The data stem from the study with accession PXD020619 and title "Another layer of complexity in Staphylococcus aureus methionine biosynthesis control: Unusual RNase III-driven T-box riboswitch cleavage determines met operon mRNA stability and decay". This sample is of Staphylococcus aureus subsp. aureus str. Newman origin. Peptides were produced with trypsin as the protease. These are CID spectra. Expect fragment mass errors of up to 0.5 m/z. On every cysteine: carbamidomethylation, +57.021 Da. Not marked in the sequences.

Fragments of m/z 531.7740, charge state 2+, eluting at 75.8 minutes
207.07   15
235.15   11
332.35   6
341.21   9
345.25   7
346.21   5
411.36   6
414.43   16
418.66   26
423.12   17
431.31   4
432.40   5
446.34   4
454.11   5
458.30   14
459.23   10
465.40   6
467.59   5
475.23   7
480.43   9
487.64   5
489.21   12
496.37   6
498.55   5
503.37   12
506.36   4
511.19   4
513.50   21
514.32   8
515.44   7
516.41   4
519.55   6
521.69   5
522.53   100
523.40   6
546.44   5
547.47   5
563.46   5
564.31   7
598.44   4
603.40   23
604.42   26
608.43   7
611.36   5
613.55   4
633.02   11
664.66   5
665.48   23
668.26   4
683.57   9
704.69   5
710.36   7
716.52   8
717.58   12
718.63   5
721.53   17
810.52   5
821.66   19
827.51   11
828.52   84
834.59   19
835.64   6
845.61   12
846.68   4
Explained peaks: 465.40 y3 +YFK(+8) | 564.31 y4 +V | 665.48 y5 +T | 828.52 y6 +Y | 235.15 b2 +AY | 598.44 b5 +YTV | 810.52 y6-H2O | 207.07 a2 | 522.53 precursor-H2O++
Putative peptide: AYYTVYFK(+8)
Chance of being right: 98%
Formula: C48[13C]6H71N7[15N]2O13 | Theoretical neutral mass: 1061.5313 Da | Mass error: +2.0 ppm | Share of listed intensity explained: 34% | Bond coverage: 4 of 7 | Taxon: Staphylococcus aureus | Observed mass: 1061.533 Da | Order not shown by the fragments: A1-Y2, Y6-K8